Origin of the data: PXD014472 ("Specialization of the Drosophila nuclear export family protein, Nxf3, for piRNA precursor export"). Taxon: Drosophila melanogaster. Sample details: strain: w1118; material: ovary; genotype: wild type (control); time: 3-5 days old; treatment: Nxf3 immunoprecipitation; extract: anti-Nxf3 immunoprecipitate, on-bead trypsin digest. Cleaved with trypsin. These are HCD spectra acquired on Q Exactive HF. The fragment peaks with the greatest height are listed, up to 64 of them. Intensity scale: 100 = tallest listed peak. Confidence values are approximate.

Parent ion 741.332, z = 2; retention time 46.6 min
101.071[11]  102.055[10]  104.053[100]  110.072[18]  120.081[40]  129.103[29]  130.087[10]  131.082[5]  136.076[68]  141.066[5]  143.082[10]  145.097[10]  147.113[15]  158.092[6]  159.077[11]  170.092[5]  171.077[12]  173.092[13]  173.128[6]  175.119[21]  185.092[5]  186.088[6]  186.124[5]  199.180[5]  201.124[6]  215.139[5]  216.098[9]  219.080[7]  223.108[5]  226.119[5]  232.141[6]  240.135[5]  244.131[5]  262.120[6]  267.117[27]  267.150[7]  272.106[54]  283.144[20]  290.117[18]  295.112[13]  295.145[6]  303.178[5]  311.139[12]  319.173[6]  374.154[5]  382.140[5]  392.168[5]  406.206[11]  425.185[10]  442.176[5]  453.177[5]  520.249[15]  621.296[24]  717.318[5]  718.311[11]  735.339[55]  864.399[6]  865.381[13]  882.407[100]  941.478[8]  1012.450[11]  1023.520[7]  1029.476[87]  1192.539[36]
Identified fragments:
y1: 175.119
y2: 232.141
y3: 319.173
y4: 406.206
y5: 520.249
y6: 621.296
y7: 735.339
y8: 882.407
y9: 1029.476
y10: 1192.539
b2: 159.077
b3: 290.117
b4: 453.177
y1-17: 158.092
y7-17: 718.311
y8-18: 864.399
y8-17: 865.381
y9-17: 1012.450
b2-18: 141.066
b3-18: 272.106
a2: 131.082
a3: 262.120
a4: 425.185
int NT: 216.098
int SM: 219.080
int MY-28: 267.117
int FF-28: 267.150
int YF-28: 283.144
int MY: 295.112
int FF: 295.145
int YF: 311.139
imm. M: 104.053
imm. F: 120.081
imm. Y: 136.076
Shortlist: {"ASMYFFNTNSSGR": "99%"}
PTMs: none | Formula: C64H92N18O21S | Bonds covered: 11 of 12 | Source protein: LD17001p (rdog, Q961D3) | Position in protein: 863-875 | Precursor neutral mass: 1480.649 Da | Stretches of unproven order: A1-S2